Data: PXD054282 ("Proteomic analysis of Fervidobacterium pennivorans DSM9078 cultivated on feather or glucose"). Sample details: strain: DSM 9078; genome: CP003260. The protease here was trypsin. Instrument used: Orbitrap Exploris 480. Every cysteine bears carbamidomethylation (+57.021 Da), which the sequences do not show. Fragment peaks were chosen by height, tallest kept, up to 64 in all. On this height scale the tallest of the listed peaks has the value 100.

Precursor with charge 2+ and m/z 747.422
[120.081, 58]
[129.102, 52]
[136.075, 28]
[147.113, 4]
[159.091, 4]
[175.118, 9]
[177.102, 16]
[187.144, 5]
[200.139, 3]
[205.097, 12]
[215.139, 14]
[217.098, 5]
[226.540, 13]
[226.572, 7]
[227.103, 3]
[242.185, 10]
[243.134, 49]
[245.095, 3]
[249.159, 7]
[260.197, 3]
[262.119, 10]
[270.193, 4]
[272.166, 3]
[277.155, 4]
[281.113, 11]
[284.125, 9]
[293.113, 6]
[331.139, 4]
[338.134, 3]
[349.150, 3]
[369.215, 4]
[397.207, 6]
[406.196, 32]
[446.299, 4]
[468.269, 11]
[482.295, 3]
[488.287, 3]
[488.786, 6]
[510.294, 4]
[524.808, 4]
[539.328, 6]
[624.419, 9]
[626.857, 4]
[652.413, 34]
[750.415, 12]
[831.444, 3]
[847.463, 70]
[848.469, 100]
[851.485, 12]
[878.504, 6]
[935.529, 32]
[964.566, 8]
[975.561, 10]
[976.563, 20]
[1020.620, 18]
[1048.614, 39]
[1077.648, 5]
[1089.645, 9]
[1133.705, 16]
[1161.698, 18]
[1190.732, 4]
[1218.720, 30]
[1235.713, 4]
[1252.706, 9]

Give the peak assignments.
847.46 [y7+]; 243.13 [b2+]; 406.20 [b3+]; 136.08 [imm. Y]; 215.14 [a2+]; 750.42 [y6+]; 975.56 [y8+]; 175.12 [y1+]; 397.21 [int. PGIE]; 510.29 [int. PGIEL]; 488.29 [y8++]

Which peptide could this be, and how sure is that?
{"LEYLKPGIELYR": "99%"}

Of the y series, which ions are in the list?
y1, y6, y7 and y8.